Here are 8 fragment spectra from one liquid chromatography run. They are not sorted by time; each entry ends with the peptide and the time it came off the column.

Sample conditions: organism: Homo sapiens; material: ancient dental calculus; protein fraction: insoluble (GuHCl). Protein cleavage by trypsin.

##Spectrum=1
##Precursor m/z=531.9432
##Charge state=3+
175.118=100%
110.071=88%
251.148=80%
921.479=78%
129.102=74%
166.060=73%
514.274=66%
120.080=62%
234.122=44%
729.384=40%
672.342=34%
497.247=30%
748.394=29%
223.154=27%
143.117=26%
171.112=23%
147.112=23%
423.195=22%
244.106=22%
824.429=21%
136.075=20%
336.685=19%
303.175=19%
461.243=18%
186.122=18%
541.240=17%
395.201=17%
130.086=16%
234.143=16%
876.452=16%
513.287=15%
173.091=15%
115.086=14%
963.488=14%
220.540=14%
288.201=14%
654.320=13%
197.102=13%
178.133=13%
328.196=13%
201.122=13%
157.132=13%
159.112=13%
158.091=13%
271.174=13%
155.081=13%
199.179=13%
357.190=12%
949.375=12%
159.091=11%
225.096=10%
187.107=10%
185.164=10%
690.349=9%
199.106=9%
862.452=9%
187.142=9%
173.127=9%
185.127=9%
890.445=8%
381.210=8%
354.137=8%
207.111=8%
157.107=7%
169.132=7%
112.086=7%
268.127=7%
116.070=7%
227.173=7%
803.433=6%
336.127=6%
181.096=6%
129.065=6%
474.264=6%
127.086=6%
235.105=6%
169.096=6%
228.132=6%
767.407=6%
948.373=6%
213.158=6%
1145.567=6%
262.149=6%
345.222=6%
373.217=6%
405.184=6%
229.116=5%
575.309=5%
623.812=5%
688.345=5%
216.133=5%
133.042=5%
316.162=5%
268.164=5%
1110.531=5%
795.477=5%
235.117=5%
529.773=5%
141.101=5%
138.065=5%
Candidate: IHPTSHPGIIC[+57.0215]FSK (confidence 0.99)
Peaks accounted for: 110.071 [H immonium]; 120.080 [F immonium]; 129.102 [y_1-H2O]; 130.086 [y_1-NH3]; 133.042 [C(cam) immonium]; 147.112 [y_1]; 216.133 [y_2-H2O]; 223.154 [a_2]; 234.143 [y_2]; 251.148 [b_2]; 268.164 [int PGI]; 381.210 [y_3]; 423.195 [int HPTS]; 461.243 [y_8^2]; 529.773 [y_9^2]; 541.240 [y_4]; 623.812 [y_11^2]; 654.320 [y_5]; 672.342 [y_12^2]; 688.345 [int PGIIC[+57.0215]F]; 767.407 [y_6]; 824.429 [y_7]; 921.479 [y_8]; 1145.567 [y_10]
Eluted at 19.7 min

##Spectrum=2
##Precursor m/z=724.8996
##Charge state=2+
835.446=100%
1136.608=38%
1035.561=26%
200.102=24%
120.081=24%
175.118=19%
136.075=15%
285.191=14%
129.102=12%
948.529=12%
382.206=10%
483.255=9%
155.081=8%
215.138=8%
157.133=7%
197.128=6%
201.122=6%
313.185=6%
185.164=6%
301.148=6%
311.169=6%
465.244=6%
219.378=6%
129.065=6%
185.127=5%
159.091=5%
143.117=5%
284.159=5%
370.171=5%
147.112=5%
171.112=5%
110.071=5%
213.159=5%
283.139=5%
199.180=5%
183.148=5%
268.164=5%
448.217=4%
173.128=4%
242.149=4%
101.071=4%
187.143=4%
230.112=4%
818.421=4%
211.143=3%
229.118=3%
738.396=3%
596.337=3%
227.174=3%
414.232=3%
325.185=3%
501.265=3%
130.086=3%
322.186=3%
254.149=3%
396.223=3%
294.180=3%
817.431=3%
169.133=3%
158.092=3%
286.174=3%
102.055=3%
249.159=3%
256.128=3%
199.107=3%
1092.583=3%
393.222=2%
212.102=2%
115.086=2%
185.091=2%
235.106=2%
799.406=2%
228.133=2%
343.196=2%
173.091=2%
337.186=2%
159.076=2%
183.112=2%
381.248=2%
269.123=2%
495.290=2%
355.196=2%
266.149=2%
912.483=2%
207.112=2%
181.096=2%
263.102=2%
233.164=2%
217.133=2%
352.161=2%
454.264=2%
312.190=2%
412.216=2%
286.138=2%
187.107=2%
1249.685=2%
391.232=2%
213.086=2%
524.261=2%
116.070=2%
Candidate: AGAITSIPTLMAFR (confidence 0.99)
Peaks accounted for: 101.071 [a_2]; 120.081 [F immonium]; 129.065 [b_2]; 157.133 [int AI-CO]; 158.092 [y_1-NH3]; 171.112 [int PT-CO]; 173.128 [int SI-CO]; 175.118 [y_1]; 181.096 [int PT-H2O]; 183.112 [int SI-H2O]; 183.148 [int IP-CO]; 185.127 [int AI]; 187.143 [int IT-CO]; 197.128 [int IT-H2O]; 199.107 [int PT]; 200.102 [b_3]; 201.122 [int SI]; 211.143 [int IP]; 215.138 [int IT]; 242.149 [int GAI]; 268.164 [int AIT-H2O]; 285.191 [a_4]; 286.174 [int AIT]; 294.180 [int IPT-H2O]; 312.190 [int IPT]; 313.185 [b_4]; 322.186 [y_2]; 343.196 [int GAIT]; 393.222 [y_3]; 396.223 [b_5-H2O]; 414.232 [b_5]; 483.255 [b_6-H2O]; 501.265 [b_6]; 524.261 [y_4]; 596.337 [b_7-H2O]; 738.396 [y_6]; 817.431 [y_7-H2O]; 818.421 [y_7-NH3]; 835.446 [y_7]; 948.529 [y_8]; 1035.561 [y_9]; 1136.608 [y_10]; 1249.685 [y_11]
Eluted at 46.2 min

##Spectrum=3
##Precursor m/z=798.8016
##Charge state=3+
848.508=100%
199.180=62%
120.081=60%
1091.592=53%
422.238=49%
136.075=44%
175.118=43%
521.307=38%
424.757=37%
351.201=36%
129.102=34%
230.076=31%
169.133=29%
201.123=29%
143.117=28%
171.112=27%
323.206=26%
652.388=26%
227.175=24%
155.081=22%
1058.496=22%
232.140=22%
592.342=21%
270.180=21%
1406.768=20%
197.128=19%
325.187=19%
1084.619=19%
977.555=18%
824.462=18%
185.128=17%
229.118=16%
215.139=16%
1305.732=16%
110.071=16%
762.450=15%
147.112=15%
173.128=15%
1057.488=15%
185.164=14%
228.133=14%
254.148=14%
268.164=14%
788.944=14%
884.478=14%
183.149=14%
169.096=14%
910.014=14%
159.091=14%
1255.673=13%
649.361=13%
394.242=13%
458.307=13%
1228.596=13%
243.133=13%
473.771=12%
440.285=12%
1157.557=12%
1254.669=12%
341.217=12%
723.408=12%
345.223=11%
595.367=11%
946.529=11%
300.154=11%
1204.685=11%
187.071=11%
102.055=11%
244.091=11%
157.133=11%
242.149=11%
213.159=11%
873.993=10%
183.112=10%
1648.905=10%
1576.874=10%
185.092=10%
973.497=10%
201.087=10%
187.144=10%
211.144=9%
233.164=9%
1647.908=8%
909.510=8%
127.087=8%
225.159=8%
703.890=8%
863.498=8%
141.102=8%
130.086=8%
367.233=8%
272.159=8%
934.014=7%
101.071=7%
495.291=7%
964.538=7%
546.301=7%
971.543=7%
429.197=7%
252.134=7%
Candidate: IIPGPVAVAGITTINEPVGHLLGR (confidence 0.99)
Peaks accounted for: 102.055 [E immonium]; 110.071 [H immonium]; 175.118 [y_1]; 199.180 [a_2]; 227.175 [b_2]; 228.133 [int VAG]; 232.140 [y_2]; 242.149 [int AVA]; 252.134 [int PGP]; 254.148 [int GPV]; 268.164 [int IPG]; 270.180 [int VAV]; 272.159 [int GIT]; 325.187 [int GPVA]; 341.217 [int VAVA]; 345.223 [y_3]; 351.201 [int PGPV]; 367.233 [int PVAV]; 422.238 [int PGPVA]; 424.757 [y_8^2]; 458.307 [y_4]; 495.291 [int PVAVAG]; 521.307 [int PGPVAV]; 546.301 [y_10^2]; 595.367 [y_5]; 652.388 [y_6]; 703.890 [y_13^2]; 723.408 [y_22^3]; 788.944 [y_15^2]; 824.462 [y_16^2]; 848.508 [y_8]; 873.993 [y_17^2]; 909.510 [y_18^2]; 910.014 [y_18^2 M+1]; 977.555 [y_9]; 1084.619 [y_22^2]; 1091.592 [y_10]; 1204.685 [y_11]; 1305.732 [y_12]; 1406.768 [y_13]; 1576.874 [y_15]; 1647.908 [y_16]; 1648.905 [y_16 M+1]
Eluted at 46.0 min

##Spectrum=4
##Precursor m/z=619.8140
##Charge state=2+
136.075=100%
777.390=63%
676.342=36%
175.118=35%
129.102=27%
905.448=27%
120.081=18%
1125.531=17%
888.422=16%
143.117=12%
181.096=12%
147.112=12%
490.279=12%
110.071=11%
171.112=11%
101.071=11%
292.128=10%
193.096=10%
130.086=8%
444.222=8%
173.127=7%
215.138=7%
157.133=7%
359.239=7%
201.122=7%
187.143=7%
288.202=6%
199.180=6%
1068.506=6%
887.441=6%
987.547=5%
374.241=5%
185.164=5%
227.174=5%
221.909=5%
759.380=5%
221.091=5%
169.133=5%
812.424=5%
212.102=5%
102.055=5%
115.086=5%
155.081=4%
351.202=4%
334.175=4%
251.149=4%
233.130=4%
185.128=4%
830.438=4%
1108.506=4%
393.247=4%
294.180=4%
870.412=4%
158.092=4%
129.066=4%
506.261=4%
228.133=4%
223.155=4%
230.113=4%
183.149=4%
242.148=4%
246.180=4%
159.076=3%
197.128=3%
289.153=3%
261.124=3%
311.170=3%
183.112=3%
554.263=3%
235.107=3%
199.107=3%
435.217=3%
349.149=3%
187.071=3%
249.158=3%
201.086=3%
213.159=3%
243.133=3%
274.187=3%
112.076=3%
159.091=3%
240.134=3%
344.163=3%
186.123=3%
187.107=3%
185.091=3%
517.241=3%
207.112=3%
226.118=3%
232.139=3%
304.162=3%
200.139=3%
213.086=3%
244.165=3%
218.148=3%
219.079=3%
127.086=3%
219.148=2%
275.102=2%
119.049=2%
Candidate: LGYQTGEMAIR (confidence 0.99)
Peaks accounted for: 101.071 [Q immonium]; 102.055 [E immonium]; 136.075 [Y immonium]; 143.117 [a_2]; 157.133 [int AI-CO]; 158.092 [y_1-NH3]; 159.076 [int TG]; 171.112 [b_2]; 175.118 [y_1]; 185.128 [int AI]; 187.071 [int GE]; 193.096 [int GY-CO]; 212.102 [int QT-H2O]; 221.091 [int GY]; 230.113 [int QT]; 288.202 [y_2]; 292.128 [int YQ]; 334.175 [b_3]; 349.149 [int GYQ]; 359.239 [y_3]; 444.222 [b_4-H2O]; 490.279 [y_4]; 554.263 [y_10-H2O^2]; 676.342 [y_6]; 759.380 [y_7-H2O]; 777.390 [y_7]; 887.441 [y_8-H2O]; 888.422 [y_8-NH3]; 905.448 [y_8]; 1068.506 [y_9]; 1108.506 [y_10-NH3]; 1125.531 [y_10]
Eluted at 27.2 min

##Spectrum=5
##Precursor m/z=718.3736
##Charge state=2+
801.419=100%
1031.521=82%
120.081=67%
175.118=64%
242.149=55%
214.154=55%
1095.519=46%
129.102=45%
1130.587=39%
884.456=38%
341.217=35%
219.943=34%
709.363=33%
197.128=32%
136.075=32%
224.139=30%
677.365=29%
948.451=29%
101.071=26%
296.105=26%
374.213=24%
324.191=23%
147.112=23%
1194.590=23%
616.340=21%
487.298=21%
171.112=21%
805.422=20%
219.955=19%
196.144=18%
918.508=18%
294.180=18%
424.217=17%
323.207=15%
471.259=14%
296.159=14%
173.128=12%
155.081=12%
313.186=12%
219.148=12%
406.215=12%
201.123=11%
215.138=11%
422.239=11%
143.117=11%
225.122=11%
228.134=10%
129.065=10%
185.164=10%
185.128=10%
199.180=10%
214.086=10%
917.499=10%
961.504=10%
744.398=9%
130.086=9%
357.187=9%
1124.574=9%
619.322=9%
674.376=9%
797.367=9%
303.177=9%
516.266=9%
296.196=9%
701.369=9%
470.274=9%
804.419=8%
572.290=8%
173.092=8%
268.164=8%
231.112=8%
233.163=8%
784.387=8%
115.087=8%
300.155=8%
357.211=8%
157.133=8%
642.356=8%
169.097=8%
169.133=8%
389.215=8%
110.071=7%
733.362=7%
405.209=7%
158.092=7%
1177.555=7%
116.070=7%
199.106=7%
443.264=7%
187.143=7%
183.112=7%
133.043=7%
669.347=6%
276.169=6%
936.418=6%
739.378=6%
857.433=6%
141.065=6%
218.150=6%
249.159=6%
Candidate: QLVFM[+15.9949]GQEIAQR (confidence 0.99)
Peaks accounted for: 101.071 [a_1]; 120.081 [F immonium]; 157.133 [int IA-CO]; 158.092 [y_1-NH3]; 175.118 [y_1]; 185.128 [int IA]; 214.154 [a_2]; 224.139 [b_2-H2O]; 225.122 [b_2-NH3]; 242.149 [b_2]; 303.177 [y_2]; 313.186 [int IAQ]; 323.207 [b_3-H2O]; 324.191 [b_3-NH3]; 341.217 [b_3]; 357.187 [y_3-NH3]; 374.213 [y_3]; 470.274 [b_4-H2O]; 471.259 [b_4-NH3]; 487.298 [y_4]; 616.340 [y_5]; 709.363 [precursor-H2O^2]; 744.398 [y_6]; 784.387 [y_7-NH3]; 801.419 [y_7]; 884.456 [y_8-CH4SO]; 948.451 [y_8]; 1031.521 [y_9-CH4SO]; 1095.519 [y_9]; 1130.587 [y_10-CH4SO]; 1177.555 [y_10-NH3]; 1194.590 [y_10]
Eluted at 29.5 min

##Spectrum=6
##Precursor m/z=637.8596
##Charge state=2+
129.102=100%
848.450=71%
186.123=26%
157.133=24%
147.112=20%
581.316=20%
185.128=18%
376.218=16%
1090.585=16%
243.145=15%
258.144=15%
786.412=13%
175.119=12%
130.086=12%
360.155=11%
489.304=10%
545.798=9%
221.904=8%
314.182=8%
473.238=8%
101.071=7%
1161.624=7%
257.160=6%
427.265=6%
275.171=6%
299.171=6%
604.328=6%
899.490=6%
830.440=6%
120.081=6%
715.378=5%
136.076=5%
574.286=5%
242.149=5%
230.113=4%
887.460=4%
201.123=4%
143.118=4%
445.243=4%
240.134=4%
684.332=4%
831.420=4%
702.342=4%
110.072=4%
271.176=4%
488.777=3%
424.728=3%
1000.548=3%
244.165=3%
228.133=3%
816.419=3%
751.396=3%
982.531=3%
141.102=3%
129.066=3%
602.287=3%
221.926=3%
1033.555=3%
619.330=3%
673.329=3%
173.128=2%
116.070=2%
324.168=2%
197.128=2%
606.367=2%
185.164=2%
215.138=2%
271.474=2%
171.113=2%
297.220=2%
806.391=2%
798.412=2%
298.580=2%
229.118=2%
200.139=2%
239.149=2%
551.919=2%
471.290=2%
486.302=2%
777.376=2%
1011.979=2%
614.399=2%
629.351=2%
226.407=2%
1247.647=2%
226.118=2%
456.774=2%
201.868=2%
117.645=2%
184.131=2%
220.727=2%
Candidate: IAGGKPFDITQK (confidence 0.99)
Peaks accounted for: 101.071 [Q immonium]; 120.081 [F immonium]; 129.066 [int AG]; 129.102 [y_1-H2O]; 130.086 [y_1-NH3]; 147.112 [y_1]; 157.133 [a_2]; 185.128 [b_2]; 186.123 [int GK]; 197.128 [int IT-H2O]; 201.123 [int DI-CO]; 215.138 [int IT]; 229.118 [int DI]; 230.113 [int TQ]; 242.149 [b_3]; 243.145 [int GGK]; 257.160 [y_2-H2O]; 258.144 [y_2-NH3]; 271.176 [a_4]; 275.171 [y_2]; 299.171 [b_4]; 314.182 [int AGGK]; 360.155 [int PFD]; 376.218 [y_3]; 424.728 [y_7^2]; 427.265 [b_5]; 471.290 [y_4-H2O]; 473.238 [int PFDI]; 488.777 [y_8^2]; 489.304 [y_4]; 545.798 [y_10^2]; 574.286 [int PFDIT]; 581.316 [y_11^2]; 604.328 [y_5]; 702.342 [int PFDITQ]; 751.396 [y_6]; 786.412 [b_8]; 830.440 [y_7-H2O]; 831.420 [y_7-NH3]; 848.450 [y_7]; 899.490 [b_9]; 982.531 [b_10-H2O]; 1000.548 [b_10]; 1090.585 [y_10]; 1161.624 [y_11]
Eluted at 18.8 min

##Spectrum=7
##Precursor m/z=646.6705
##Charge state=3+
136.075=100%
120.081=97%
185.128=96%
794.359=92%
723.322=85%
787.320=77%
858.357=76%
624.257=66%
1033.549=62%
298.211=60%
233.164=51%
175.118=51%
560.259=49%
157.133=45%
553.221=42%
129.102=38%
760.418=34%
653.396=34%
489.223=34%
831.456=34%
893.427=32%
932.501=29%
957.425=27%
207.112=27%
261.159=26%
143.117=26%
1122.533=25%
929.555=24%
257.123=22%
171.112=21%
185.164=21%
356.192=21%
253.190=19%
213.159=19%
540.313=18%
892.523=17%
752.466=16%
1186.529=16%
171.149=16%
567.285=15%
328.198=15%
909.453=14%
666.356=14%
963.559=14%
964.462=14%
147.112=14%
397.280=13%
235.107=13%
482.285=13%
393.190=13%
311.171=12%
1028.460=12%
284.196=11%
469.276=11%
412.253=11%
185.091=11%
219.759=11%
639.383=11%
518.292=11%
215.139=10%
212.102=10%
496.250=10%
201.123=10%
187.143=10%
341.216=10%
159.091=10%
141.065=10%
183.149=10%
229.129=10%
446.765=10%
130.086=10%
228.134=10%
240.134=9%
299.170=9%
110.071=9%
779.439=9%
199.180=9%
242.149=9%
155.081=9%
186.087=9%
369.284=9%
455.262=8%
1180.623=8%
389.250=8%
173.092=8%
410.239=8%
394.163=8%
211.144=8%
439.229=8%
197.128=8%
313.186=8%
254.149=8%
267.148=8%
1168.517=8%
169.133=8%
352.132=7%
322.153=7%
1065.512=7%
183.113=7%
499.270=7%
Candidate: IAIVGAGAVGTAVAYAC[+57.0215]AM[+15.9949]R (confidence 0.99)
Peaks accounted for: 136.075 [Y immonium]; 157.133 [a_2]; 175.118 [y_1]; 185.128 [b_2]; 186.087 [int GAG]; 228.134 [int VGA]; 242.149 [int AVA]; 257.123 [int GAGA]; 284.196 [int AIV]; 298.211 [b_3]; 299.170 [int AGAV]; 322.153 [y_2]; 341.216 [int AIVG]; 369.284 [a_4]; 393.190 [y_3]; 394.163 [y_6^2]; 397.280 [b_4]; 489.223 [y_4-CH4SO]; 553.221 [y_4]; 560.259 [y_5-CH4SO]; 624.257 [y_5]; 653.396 [b_8]; 723.322 [y_6-CH4SO]; 752.466 [b_9]; 787.320 [y_6]; 794.359 [y_7-CH4SO]; 858.357 [y_7]; 892.523 [b_11-H2O]; 893.427 [y_8-CH4SO]; 957.425 [y_8]; 963.559 [b_12-H2O]; 964.462 [y_9-CH4SO]; 1028.460 [y_9]; 1065.512 [y_10-CH4SO]; 1122.533 [y_11-CH4SO]; 1168.517 [y_11-H2O]; 1186.529 [y_11]
Eluted at 43.7 min

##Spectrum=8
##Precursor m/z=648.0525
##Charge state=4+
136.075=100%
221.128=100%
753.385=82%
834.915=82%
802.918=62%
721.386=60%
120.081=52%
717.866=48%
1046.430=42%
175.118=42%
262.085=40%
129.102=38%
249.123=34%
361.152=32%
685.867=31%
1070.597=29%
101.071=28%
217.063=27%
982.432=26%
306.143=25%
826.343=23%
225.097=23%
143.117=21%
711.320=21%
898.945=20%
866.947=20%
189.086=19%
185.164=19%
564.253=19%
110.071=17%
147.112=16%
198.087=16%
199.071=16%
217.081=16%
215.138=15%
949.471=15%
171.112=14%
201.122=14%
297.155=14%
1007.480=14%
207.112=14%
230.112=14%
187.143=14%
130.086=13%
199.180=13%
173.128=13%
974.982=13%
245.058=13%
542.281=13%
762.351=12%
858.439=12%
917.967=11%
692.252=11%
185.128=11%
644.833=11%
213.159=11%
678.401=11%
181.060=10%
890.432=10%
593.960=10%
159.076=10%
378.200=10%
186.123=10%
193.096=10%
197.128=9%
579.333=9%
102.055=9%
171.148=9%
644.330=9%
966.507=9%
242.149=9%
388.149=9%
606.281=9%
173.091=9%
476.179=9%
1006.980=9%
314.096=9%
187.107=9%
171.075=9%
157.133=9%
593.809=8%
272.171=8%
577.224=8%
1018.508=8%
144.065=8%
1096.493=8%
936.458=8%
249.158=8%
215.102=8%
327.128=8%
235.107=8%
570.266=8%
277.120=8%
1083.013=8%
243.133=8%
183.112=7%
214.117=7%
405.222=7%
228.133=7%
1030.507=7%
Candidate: M[+15.9949]NVDTDTQYAFTRPVVEHM[+15.9949]FR (confidence 0.99)
Peaks accounted for: 101.071 [Q immonium]; 102.055 [E immonium]; 110.071 [H immonium]; 120.081 [F immonium]; 136.075 [Y immonium]; 175.118 [y_1]; 198.087 [b_2-CH4SO]; 245.058 [b_2-NH3]; 262.085 [b_2]; 297.155 [b_3-CH4SO]; 361.152 [b_3]; 405.222 [y_3-CH4SO]; 476.179 [b_4]; 542.281 [y_4-CH4SO]; 577.224 [b_5]; 593.809 [y_9^2]; 606.281 [y_4]; 644.330 [y_10^2]; 644.833 [y_10^2 M+1]; 685.867 [y_11-CH4SO^2]; 692.252 [b_6]; 717.866 [y_11^2]; 721.386 [y_12-CH4SO^2]; 753.385 [y_12^2]; 802.918 [y_13-CH4SO^2]; 834.915 [y_13^2]; 866.947 [y_14-CH4SO^2]; 890.432 [y_14-NH3^2]; 898.945 [y_14^2]; 949.471 [y_15^2]; 966.507 [y_8-CH4SO]; 974.982 [y_16-CH4SO^2]; 1006.980 [y_16^2]; 1007.480 [y_16^2 M+1]; 1030.507 [y_8]
Eluted at 30.8 min